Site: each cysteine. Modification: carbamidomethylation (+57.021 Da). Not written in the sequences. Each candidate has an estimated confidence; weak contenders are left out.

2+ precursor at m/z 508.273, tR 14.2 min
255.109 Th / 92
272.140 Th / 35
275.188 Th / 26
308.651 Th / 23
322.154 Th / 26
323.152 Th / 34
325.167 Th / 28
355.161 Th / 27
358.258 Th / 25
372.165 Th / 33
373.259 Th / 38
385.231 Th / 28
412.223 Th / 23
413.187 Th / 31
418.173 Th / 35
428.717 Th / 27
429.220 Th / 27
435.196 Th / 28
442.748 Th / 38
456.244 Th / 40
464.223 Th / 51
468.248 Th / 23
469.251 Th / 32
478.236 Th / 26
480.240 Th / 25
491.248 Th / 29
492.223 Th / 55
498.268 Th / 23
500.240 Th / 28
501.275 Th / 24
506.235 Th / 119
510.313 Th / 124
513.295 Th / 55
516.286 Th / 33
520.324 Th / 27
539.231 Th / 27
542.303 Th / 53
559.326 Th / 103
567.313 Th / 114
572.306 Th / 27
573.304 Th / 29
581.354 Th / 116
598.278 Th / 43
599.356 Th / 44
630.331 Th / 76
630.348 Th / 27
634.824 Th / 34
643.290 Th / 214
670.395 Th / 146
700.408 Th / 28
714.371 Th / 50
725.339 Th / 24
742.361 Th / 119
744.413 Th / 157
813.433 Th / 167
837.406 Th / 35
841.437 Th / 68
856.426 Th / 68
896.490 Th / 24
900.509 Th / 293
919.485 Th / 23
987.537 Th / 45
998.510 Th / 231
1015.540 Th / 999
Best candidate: DRYAHVVR
Match probability: 99%
Other possibilities: -
Modified residues: none
Chemical formula: C44H70N16O12
Calculated monoisotopic mass: 1014.5359 Da
Intensity explained: 58%
Bond coverage: 7 of 7
From protein: Histidine biosynthesis bifunctional protein HisB (hisB, Q9S5G5)
Fragment ions:
prec 1015.540
y_7 900.509
b_5 643.290
a_7 813.433
y_6 744.413
y_4 510.313
b_4 506.235
b_6 742.361
y_5 581.354
b_2-NH3 255.109
b_7 841.437
a_6 714.371
y_3 373.259
b_2 272.140
b_3-NH3 418.173
YAH internal 372.165
b_3 435.196
a_4 478.236
b_5²⁺ 322.154
b_6-NH3 725.339

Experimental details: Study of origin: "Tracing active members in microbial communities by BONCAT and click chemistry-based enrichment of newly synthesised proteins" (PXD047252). Organisms in this study: Saccharomyces cerevisiae and Escherichia coli str. K-12 substr. W3110. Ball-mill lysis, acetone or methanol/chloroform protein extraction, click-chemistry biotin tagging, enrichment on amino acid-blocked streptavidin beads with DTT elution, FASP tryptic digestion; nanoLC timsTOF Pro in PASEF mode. Experimental condition: extract: newly synthesised protein eluate (amino acid-blocked streptavidin beads). The peptides result from digestion with trypsin. Mass spectrometer used: Bruker Daltonics timsTOF series.